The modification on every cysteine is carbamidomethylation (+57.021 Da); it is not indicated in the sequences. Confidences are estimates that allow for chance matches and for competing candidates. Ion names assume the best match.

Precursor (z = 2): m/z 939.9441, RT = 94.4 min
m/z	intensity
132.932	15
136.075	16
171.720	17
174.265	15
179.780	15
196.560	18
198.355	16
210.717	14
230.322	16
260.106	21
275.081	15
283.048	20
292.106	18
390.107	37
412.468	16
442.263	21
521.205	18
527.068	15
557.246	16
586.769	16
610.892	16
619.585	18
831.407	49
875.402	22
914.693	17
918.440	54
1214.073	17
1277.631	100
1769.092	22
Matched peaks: y11 at 1277.631; y8 at 918.440; y7 at 831.407; CGGD internal at 390.107; b2 at 260.106; imm Y at 136.075; CGG internal at 275.081
Plausible peptides:
* VCGGDLPYVSPESLEEK (0.90)
Mods: only the fixed ones; Elemental formula: C81H127N19O30S; Mass error: +1.0 ppm; Matched intensity: 44%; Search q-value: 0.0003; Protein: Atlastin 3 (ATL3, A0A671UMT4); Residues: 356-372; Neutral mass: 1877.874 Da

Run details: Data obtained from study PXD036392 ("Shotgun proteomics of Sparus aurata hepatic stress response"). The analysed material came from Sparus aurata. Sample details: material: liver; trial: net handling; time: 45 days. Peptides were produced with trypsin as the protease. The measurements were made on Q Exactive.